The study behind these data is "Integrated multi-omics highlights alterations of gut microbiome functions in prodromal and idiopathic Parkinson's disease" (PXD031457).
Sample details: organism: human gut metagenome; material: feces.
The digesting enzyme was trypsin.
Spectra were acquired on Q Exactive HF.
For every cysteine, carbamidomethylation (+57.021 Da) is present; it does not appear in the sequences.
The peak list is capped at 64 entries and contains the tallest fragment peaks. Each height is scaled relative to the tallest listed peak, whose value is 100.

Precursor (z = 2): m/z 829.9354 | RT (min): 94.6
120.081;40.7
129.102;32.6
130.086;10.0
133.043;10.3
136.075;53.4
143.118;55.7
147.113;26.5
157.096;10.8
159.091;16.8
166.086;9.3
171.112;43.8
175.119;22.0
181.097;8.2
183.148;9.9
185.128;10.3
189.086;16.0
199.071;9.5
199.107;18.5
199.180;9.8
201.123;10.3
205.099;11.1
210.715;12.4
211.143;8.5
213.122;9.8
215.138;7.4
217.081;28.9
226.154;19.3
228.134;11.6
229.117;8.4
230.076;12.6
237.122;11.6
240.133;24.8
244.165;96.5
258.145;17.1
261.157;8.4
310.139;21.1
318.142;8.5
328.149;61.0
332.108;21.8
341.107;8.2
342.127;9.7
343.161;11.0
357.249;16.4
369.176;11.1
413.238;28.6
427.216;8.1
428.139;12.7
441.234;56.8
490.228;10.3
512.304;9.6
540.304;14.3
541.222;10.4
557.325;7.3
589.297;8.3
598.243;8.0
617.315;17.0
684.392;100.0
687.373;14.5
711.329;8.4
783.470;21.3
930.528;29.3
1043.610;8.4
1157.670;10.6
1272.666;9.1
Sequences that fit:
  GLSEDGGLFVPTEIPK	very high, 99%
Modified residues: none
Theoretical neutral mass: 1657.8563 Da
Error: -0.0 ppm
Intensity explained: 69%
Backbone bonds with an ion: 8 of 15
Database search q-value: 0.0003
Observed mass: 1657.856 Da
Order not fixed by the main ion series: G1-L2, E4-G7, F9-V10, P11-E13
Peak assignments: imm. F at 120.081 | y1-H2O at 129.102 | y1-NH3 at 130.086 | a2 at 143.118 | y1 at 147.113 | b2 at 171.112 | int PT-H2O at 181.097 | int IP-CO at 183.148 | int SE-CO at 189.086 | int SE-H2O at 199.071 | int PT at 199.107 | int LS at 201.123 | int IP at 211.143 | int SE at 217.081 | y2-H2O at 226.154 | int GGL at 228.134 | int DGG at 230.076 | b3-H2O at 240.133 | y2 at 244.165 | b3 at 258.145 | int LF at 261.157 | int PTE-H2O at 310.139 | int PTE at 328.149 | int SED at 332.108 | int DGGL at 343.161 | y3 at 357.249 | b4-H2O at 369.176 | int VPTE at 427.216 | int PTEI at 441.234 | b6-H2O at 541.222 | b7-H2O at 598.243 | y6 at 684.392 | b8-H2O at 711.329 | y8 at 930.528 | y9 at 1043.610